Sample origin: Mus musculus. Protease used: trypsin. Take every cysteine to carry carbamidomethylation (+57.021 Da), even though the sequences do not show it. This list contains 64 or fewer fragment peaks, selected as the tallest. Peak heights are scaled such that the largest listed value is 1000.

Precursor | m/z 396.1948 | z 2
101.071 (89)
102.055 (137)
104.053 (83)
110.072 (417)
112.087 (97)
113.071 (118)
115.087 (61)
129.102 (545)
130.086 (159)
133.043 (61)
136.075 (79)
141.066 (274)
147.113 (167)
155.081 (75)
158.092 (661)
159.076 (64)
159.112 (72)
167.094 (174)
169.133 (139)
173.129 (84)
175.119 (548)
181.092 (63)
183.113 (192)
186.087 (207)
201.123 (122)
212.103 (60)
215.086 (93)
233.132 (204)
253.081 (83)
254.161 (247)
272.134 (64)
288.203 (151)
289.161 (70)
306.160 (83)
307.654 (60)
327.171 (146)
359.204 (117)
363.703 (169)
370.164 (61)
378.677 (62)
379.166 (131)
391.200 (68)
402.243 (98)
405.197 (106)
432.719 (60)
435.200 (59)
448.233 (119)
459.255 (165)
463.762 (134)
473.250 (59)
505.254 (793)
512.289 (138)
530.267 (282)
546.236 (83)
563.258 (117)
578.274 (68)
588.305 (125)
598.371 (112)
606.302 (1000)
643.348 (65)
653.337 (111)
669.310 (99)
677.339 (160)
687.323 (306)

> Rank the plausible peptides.
NATGCLR
Confidence in the match: almost certain

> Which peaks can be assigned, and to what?
imm(R-NH3): 112.087
imm(C(cam)): 133.043
a2: 158.092
y1: 175.119
b2: 186.087
y2: 288.203
y3: 448.233
y4: 505.254
y5: 606.302
y6: 677.339

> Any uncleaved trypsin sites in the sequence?
It has none.

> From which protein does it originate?
Plakophilin-1 (Pkp1, P97350), residues 406 to 412 (other genes whose proteins hold it: 1).

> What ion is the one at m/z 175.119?
The ion at m/z 175.119 is y1, corresponding to the last residue (R), charge 1+.

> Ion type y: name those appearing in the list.
y1, y2, y3, y4, y5 and y6.